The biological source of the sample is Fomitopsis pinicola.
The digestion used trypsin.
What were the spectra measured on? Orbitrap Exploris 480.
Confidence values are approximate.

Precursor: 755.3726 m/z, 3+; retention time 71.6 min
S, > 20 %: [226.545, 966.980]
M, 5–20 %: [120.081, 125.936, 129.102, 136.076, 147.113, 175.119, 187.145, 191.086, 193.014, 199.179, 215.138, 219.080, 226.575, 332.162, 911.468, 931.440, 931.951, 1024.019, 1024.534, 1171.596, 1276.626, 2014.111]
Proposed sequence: M(+15.99)AIASLEQQHDLPYVVYDR
Estimated probability: 0.90
Also possible: none
Modified residues: oxidation on M1; Theoretical neutral mass: 2263.0943 Da; Precursor error: +0.7 ppm; Matched intensity: 38%; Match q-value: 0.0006; Measured neutral mass: 2263.096 Da; Order taken from the database: M1-A2, S5-Q9, H10-D11, P13-D18
Fragment ions: 966.980: y16²⁺ | 191.086: a2 | 219.080: b2 | 1276.626: y10 | 911.468: y7 | 175.119: y1 | 332.162: b3 | 1024.534: y8 | 136.076: Y immonium | 931.440: y15²⁺